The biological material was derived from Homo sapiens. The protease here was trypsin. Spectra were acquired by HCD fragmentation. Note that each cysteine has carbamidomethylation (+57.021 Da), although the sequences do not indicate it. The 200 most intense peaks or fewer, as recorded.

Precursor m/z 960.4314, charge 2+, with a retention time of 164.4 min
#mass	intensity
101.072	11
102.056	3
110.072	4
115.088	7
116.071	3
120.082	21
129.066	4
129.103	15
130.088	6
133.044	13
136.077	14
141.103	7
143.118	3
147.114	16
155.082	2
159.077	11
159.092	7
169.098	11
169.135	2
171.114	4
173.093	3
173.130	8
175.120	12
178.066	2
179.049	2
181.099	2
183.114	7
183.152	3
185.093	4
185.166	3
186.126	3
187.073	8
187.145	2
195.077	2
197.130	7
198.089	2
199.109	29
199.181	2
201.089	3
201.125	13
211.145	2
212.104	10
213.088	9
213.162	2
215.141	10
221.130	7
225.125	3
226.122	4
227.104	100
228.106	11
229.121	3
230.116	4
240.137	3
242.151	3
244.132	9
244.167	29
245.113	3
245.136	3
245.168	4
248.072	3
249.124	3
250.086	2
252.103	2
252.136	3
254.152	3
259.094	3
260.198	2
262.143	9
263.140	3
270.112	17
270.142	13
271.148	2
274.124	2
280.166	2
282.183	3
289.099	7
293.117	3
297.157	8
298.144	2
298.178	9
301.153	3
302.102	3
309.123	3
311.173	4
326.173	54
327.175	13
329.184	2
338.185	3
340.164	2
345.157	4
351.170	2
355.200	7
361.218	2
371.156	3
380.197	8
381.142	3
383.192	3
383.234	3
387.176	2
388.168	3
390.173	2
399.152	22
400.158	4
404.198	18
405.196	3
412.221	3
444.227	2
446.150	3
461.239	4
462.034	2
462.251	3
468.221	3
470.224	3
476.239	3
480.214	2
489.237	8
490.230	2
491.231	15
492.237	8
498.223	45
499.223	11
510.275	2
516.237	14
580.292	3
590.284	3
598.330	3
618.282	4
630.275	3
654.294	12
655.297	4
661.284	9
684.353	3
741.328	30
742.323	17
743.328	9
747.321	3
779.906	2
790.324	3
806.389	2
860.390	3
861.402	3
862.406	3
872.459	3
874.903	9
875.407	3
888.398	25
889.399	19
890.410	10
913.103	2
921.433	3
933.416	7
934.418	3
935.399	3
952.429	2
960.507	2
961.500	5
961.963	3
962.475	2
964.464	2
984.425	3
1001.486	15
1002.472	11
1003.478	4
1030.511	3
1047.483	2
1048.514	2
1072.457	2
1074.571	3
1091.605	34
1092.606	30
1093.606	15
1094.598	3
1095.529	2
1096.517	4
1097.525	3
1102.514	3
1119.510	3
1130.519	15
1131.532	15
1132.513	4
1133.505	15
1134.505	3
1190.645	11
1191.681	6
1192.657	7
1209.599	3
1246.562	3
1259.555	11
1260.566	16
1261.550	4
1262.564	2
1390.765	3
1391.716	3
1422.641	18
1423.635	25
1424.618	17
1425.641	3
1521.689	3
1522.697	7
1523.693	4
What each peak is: 147.114 [y1 +K]; 244.167 [y2 +P]; 404.198 [y3 +C]; 491.231 [y4 +S]; 654.294 [y5 +Y]; 741.328 [y6 +S]; 888.398 [y7 +F]; 1001.486 [y8 +L]; 1130.519 [y9 +E]; 1259.555 [y10 +E]; 1422.641 [y11 +Y]; 1521.689 [y12 +V]; 270.112 [b3 +GDP]; 399.152 [b4 +Q[Deamidated]]; 498.223 [b5 +V]; 661.284 [b6 +Y]; 790.324 [b7 +E]; 129.103 [y1-18]; 130.088 [y1-17]; 387.176 [y3-17]; 252.103 [b3-18]; 381.142 [b4-18]; 480.214 [b5-18]; 371.156 [a4]; 470.224 [a5]; 326.173 [internal PQ[Deamidated]V]; 489.237 [internal PQ[Deamidated]VY]; 618.282 [internal PQ[Deamidated]VYE]; 747.321 [internal PQ[Deamidated]VYEE]; 102.056 [imm. E]; 120.082 [imm. F]; 133.044 [imm. C(cam)]; 136.077 [imm. Y]; 245.168 [y2 13C]; 327.175 [internal PQ[Deamidated]V 13C]; 400.158 [b4 13C]; 492.237 [y4 13C]; 499.223 [b5 13C]; 655.297 [y5 13C]; 889.399 [y7 13C]; 1260.566 [y10 13C]; 1423.635 [y11 13C]
Shortlist:
  GDPQ[Deamidated]VYEELFSYSCPK - 0.99
Mods: deamidation on Q4
Bonds covered: 13 of 15
Protein: Eukaryotic translation initiation factor 3 subunit L (EIF3L, Q9Y262)